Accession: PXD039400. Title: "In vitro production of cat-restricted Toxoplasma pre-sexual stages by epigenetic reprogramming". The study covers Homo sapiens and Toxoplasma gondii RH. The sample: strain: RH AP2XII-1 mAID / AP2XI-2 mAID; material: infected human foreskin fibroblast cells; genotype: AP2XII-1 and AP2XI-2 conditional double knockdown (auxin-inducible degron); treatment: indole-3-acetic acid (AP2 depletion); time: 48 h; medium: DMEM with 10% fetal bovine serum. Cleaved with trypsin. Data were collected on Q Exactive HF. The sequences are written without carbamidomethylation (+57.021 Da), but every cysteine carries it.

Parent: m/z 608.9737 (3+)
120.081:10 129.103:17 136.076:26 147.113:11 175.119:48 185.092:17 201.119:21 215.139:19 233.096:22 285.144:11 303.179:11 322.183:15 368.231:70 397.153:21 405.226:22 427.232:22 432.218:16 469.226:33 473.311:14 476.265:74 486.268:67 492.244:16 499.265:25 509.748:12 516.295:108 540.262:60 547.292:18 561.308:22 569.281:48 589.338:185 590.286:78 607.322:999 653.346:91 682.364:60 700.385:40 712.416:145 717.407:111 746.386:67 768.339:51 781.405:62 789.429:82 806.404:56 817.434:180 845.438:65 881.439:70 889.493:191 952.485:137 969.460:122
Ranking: {"RTEVPYAYYLHEQR": 0.99}
PTMs: none | Calculated mass: 1823.8955 Da | Backbone bonds with an ion: 8 of 13 | Precursor neutral mass: 1823.899 Da | Residues the ladder does not order: R1-V4, P5-Y6, A7-Y8
Peaks accounted for: 486.268: b4; 746.386: b6; 845.438: y6; 682.364: y5; 540.262: y8^2; 175.119: y1; 569.281: y4; 136.076: Y immonium; 432.218: y3; 285.144: y4^2; 303.179: y2